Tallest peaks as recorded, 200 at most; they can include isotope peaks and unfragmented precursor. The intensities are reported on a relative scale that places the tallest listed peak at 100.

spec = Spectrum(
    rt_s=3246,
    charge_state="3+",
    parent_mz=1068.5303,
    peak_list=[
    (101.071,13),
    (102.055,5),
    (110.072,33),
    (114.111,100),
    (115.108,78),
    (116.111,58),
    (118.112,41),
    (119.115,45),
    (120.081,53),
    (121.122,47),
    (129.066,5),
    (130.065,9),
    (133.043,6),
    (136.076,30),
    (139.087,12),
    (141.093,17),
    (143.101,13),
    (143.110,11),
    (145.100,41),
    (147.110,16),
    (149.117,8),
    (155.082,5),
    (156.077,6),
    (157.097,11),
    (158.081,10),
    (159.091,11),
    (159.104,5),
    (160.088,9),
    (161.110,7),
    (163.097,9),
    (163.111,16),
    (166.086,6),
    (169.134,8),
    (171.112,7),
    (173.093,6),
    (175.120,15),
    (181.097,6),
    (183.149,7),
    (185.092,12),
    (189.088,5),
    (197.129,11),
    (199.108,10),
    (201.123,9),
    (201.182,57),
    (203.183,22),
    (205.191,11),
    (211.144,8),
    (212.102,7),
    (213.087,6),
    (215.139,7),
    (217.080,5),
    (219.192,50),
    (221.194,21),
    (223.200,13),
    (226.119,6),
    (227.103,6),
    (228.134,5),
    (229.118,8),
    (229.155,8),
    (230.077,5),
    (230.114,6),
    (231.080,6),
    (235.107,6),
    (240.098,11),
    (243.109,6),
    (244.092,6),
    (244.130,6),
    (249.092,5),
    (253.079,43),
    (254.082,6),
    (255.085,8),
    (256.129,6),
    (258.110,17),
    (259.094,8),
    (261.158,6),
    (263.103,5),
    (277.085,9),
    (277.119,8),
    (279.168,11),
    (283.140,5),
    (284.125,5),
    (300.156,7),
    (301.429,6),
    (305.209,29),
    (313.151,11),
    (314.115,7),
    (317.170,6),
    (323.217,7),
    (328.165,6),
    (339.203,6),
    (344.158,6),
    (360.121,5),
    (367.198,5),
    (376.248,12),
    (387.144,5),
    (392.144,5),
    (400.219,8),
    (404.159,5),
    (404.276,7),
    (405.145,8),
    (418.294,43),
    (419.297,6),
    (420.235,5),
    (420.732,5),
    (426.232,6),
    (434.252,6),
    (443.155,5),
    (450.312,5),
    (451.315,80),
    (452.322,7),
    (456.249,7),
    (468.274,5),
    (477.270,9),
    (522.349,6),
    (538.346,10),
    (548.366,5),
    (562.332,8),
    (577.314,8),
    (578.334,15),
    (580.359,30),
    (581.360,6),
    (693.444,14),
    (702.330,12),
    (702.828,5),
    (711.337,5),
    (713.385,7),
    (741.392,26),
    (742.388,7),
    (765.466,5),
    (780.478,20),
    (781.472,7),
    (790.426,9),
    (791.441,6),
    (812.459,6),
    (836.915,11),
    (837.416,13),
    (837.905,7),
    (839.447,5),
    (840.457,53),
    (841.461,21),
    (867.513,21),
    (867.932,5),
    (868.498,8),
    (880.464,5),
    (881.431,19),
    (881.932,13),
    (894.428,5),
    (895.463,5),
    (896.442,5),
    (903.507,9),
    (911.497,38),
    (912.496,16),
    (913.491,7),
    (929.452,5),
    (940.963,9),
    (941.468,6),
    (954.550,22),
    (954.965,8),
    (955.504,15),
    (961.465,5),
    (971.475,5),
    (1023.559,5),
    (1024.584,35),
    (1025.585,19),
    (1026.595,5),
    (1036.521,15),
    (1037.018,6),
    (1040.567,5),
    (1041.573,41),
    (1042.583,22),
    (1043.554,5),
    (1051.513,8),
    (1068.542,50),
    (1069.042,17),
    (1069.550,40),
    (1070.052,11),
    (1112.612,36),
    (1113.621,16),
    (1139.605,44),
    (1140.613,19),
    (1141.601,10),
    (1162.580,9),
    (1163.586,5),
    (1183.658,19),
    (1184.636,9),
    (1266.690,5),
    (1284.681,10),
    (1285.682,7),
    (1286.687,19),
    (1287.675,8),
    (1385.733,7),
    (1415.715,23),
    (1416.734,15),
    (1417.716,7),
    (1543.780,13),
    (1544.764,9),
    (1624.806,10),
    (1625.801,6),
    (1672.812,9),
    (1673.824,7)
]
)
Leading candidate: (itraq8)-LC(cam)YVALDFEN(deam)EM(ox)SQAAVSSSLDK(itraq8) via the M+1 peak
Probability correct: 55%
Not ruled out: (itraq8)-LC(cam)YVALDFENEM(ox)SQ(deam)AAVSSSLDK(itraq8) via the M+1 peak (35%)
Protein's organism: Penaeus vannamei | Observed mass: 3202.569 Da (M+1 peak)
Explained peaks under the best match: y1 451.315 | y12 1543.780 | y13 1672.812 | y13++ 836.915 | y14++ 894.428 | b1 418.294 | b2 578.334 | b3 741.392 | b4 840.457 | b5 911.497 | b6 1024.584 | b7 1139.605 | b8 1286.687 | b9 1415.715 | a3 713.385 | a4 812.459 | internal-ALD 300.156 | internal-DFE 392.144 | imm(Q) 101.071 | imm(E) 102.055 | imm(C(cam)) 133.043 | imm(Y) 136.076 | tag reporter 114.111 | tag reporter 115.108 | tag reporter 116.111 | tag reporter 118.112 | tag reporter 119.115 | tag reporter 121.122 | b1 iso1 419.297 | y1 iso1 452.322 | b3 iso1 742.388 | y13++ iso1 837.416 | b4 iso1 841.461 | b5 iso1 912.496 | b5 iso2 913.491 | b6 iso1 1025.585 | b6 iso2 1026.595 | b7 iso1 1140.613 | y13 iso1 1673.824

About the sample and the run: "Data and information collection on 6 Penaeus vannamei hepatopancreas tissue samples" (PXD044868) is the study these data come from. The sample was obtained from Penaeus vannamei. Sample details: material: hepatopancreas; treatment: white spot syndrome virus infection; time: 12 h post infection. Protease used: trypsin. Acquisition instrument: Q Exactive HF.